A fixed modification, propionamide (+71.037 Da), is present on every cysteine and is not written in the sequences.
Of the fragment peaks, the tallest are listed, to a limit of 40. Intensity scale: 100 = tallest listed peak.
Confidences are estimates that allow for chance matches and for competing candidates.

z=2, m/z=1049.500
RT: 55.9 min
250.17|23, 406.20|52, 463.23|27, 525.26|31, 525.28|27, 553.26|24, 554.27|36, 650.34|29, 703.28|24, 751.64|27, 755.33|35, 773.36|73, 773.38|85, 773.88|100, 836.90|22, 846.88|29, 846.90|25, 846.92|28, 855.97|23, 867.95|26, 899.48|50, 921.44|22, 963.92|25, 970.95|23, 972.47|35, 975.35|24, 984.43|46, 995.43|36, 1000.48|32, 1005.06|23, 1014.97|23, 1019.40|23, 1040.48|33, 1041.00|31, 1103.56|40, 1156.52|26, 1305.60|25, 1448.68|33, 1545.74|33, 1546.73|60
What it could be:
1. IYEFPETDDEEENKLVK (prob. 0.90)
Modified residues: none
Intensity explained: 31%
Backbone bonds with an ion: 4 of 16
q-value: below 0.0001
Protein: Septin-7 (SEPTIN7, Q16181)
Location: 222-238
Measured neutral mass: 2096.985 Da
Residues whose order the peaks leave open: I1-E3, E6-D8, D9-K17
Fragment matches: 406.20 (b3); 553.26 (b4); 773.36 (y13^2); 846.90 (y14^2); 984.43 (y16-NH3^2); 995.43 (b8); 1040.48 (prec-H2O^2); 1041.00 (prec-NH3^2); 1103.56 (y9); 1448.68 (y12); 1545.74 (y13)

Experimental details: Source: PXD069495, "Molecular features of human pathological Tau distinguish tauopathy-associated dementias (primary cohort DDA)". Sample from Homo sapiens. Experimental condition: material: cerebral cortex; clinical group: Alzheimer disease; extract: sarkosyl-insoluble fraction. Proteolysis was carried out with trypsin. Instrument for these spectra: timsTOF Pro.